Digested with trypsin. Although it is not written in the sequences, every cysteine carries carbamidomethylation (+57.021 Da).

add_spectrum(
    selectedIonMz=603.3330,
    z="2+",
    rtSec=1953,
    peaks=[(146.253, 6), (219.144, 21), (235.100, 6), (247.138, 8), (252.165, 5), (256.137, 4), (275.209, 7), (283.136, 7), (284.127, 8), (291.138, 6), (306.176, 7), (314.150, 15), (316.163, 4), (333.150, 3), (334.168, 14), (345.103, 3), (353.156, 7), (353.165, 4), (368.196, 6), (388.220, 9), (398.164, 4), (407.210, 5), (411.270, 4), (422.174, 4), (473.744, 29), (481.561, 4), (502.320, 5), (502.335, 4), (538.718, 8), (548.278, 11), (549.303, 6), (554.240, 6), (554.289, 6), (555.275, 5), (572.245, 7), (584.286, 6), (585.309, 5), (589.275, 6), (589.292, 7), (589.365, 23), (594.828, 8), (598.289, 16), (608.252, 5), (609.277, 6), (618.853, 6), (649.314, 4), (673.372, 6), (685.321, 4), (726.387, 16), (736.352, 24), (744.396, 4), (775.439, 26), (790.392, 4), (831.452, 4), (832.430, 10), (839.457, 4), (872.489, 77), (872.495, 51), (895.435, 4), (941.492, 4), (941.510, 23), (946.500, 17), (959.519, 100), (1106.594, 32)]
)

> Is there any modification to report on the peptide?
Nope.

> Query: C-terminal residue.
K, lysine.

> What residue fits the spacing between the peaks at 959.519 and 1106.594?
Gap: 147.075 | Match: phenylalanine (F) | Residue mass: 147.068

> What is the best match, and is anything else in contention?
#1 VFSPWSNLKK (prob. 99%)

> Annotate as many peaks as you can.
275.209 y2 +KK, 502.335 y4 +NL, 589.365 y5 +S, 775.439 y6 +W, 388.220 y6²⁺, 872.495 y7 +P, 959.519 y8 +S, 1106.594 y9 +F, 941.510 y8-H2O, 316.163 b3-H2O, 306.176 a3, 594.828 p-NH3²⁺, 726.387 int(PWSNLK)

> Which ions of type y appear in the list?
y2, y4, y5, y6, y7, y8 and y9.

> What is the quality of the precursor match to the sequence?
Taking 603.3375 as the calculated m/z, the error equals -7.5 ppm.

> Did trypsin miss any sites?
1 (after K9).

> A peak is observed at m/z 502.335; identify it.
The m/z 502.335 peak is y4, meaning the last 4 residues (NLKK), charge 1+.